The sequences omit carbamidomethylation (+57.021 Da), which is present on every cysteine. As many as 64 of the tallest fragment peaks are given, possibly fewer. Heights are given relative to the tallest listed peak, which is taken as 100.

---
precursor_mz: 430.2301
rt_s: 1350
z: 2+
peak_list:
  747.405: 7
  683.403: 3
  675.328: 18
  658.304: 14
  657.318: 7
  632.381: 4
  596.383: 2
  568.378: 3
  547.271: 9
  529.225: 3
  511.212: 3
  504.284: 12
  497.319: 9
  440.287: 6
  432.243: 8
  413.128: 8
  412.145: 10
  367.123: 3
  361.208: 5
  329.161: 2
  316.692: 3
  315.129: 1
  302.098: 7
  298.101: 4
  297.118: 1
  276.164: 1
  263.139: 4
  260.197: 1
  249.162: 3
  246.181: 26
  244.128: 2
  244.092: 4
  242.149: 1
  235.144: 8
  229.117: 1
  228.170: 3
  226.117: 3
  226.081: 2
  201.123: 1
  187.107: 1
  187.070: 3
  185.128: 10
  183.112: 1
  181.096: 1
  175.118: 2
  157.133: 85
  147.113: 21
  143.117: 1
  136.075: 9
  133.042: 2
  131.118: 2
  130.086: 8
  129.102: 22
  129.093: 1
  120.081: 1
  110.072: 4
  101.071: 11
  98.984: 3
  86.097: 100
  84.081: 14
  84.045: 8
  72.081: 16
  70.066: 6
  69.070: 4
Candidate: AIQDADVK
Estimated probability: 0.99
Mods: none
Elemental formula: C36H62N10O14
Calculated monoisotopic mass: 858.4447 Da
Precursor mass error: +1.1 ppm
Source protein: DnaK (MEDL_37204, A0A8S3T4L3)
Position in protein: 367-374
Neutral mass: 858.446 Da
Order taken from the database: A1-I2
Annotation: [(147.113, "y1"), (246.181, "y2"), (361.208, "y3"), (432.243, "y4"), (547.271, "y5"), (675.328, "y6"), (185.128, "b2"), (129.102, "y1-H2O"), (130.086, "y1-NH3"), (228.170, "y2-H2O"), (657.318, "y6-H2O"), (658.304, "y6-NH3"), (329.161, "y6-H2O++"), (157.133, "a2"), (187.070, "DA internal"), (242.149, "IQ internal"), (244.092, "QD internal"), (302.098, "DAD internal"), (315.129, "QDA internal"), (72.081, "imm V"), (84.045, "imm Q-NH3"), (84.081, "imm K-NH3"), (86.097, "imm L/I"), (101.071, "imm Q")]

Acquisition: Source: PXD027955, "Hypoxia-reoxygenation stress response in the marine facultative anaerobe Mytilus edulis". Sample species: Mytilus edulis. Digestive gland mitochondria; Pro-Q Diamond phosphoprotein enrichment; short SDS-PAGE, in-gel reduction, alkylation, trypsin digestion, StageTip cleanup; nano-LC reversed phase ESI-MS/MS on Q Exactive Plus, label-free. Experimental condition: material: digestive gland mitochondria; extract: phosphoprotein enrichment; treatment: normoxic control. Proteolysis: trypsin.